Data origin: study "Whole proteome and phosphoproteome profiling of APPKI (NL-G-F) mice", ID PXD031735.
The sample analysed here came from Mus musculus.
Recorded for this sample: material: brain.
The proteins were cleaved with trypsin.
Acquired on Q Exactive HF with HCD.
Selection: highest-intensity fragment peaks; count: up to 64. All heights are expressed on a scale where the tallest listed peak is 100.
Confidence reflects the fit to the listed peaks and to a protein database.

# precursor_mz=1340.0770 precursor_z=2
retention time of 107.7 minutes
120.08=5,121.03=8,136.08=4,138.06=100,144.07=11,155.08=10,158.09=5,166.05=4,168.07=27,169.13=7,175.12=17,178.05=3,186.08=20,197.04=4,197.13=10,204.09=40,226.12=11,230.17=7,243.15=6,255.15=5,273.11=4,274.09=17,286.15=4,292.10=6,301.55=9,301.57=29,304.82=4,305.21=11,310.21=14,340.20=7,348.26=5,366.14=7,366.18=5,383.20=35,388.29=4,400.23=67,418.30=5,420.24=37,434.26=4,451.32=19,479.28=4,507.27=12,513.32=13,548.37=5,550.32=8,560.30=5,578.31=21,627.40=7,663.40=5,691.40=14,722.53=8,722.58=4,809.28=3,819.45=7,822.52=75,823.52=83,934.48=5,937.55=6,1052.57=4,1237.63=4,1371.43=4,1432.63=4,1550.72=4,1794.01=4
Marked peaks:
  822.52 y8
  400.23 y4
  420.24 b1
  383.20 y4-NH3
  578.31 b3
  175.12 y1
  310.21 internal PVL
  691.40 b4
  513.32 y5
  507.27 b2
  305.21 whole tag
  226.12 internal PGA
  550.32 a3
  819.45 b5
  937.55 y9
  663.40 a4
  560.30 b3-H2O
  934.48 b6
  158.09 y1-NH3
  286.15 y3-NH3
  1052.57 y10
  479.28 a2
Rank 1: [TMTpro]-DSALQDT[Phospho]DDS[Phospho]DDDPVLIPGAR (high, 99%)
PTMs: a TMTpro tag on the N-terminus, phosphorylation on T7 and phosphorylation on S10
Precursor mass error: +2.7 ppm
Explained intensity: 42%
Bonds covered: 12 of 20
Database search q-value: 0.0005
Neutral mass: 2678.139 Da
Residues whose order the peaks leave open: T7-D11, P14-L16, P18-A20